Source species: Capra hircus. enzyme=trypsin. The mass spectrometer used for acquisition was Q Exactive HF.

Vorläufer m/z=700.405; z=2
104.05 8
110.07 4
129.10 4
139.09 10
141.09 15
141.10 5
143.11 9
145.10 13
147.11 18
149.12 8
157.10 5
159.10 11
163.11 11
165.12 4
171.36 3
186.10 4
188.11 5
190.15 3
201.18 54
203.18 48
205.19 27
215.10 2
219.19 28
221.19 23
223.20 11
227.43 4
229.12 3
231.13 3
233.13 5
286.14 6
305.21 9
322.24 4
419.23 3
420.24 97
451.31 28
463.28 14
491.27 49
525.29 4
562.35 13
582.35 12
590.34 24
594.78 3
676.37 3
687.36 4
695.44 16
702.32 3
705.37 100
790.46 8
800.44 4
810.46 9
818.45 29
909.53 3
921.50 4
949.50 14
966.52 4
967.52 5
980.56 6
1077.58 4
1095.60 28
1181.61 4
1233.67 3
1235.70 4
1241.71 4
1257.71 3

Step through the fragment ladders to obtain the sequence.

Neutral precursor mass: 1398.795 Da, from m/z 700.405 at charge 2+.

Take water plus a proton (19.018) as the start and read the y series from the C-terminus:
y1 451.31: +432.29 = K(+304.21)
y2 582.35: +131.04 = M
y3 695.44: +113.09 = L/I
y4 810.46: +115.02 = D
y5 909.53: +99.07 = V
y6 980.56: +71.03 = A
What remains between the final y ion and the whole peptide (MH+)? 419.24 = D with the terminal +304.21

b ladder from the N-terminus, baseline proton = 1.007:
b1 420.24: +419.23 = D with the terminal +304.21
b2 491.27: +71.03 = A
b3 590.34: +99.07 = V
b4 705.37: +115.03 = D
b5 818.45: +113.08 = L/I
b6 949.50: +131.05 = M
From the final b ion to the whole peptide (MH+ minus water): 432.29 = K(+304.21)

(+304.21)-DAVDLMK(+304.21) is the matched peptide, and its calculated mass is 1398.800 Da. Note that the steps do not separate L from I.

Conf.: 99%
Fragment annotation:
451.31,y1 +K(+304.21)
582.35,y2 +M
695.44,y3 +L
810.46,y4 +D
909.53,y5 +V
980.56,y6 +A
420.24,b1 +(+304.21)-D
491.27,b2 +A
590.34,b3 +V
705.37,b4 +D
818.45,b5 +L
949.50,b6 +M
687.36,b4-H2O
800.44,b5-H2O
463.28,a2
562.35,a3
790.46,a5
215.10,VD internal
104.05,immonium M